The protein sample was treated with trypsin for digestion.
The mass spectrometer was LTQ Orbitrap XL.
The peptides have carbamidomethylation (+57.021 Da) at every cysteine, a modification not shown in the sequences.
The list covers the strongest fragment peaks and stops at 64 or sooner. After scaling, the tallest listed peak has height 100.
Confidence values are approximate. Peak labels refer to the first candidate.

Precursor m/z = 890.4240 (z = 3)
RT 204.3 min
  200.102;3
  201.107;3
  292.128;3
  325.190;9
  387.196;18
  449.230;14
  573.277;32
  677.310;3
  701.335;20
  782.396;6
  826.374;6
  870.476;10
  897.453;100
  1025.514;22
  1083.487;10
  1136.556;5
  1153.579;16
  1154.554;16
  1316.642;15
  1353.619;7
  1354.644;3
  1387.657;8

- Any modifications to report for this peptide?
  No, none.

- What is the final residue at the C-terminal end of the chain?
  P, proline.

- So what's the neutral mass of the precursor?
  Neutral mass: 2668.250 Da; formula: (m/z − 1.00728) × 3.

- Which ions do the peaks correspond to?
  200.102 is int(QA); 201.107 is a2; 292.128 is int(YQ); 387.196 is y3; 449.230 is y7^2; 573.277 is y4; 701.335 is y5; 782.396 is y6-H2O; 826.374 is b8; 897.453 is y7; 1025.514 is y8; 1083.487 is b10; 1136.556 is y9-NH3; 1153.579 is y9; 1316.642 is y10; 1353.619 is b13; 1387.657 is y11

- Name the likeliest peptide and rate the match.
  1. PMPASDVQAWAQAYQQPVQWRDP, 0.90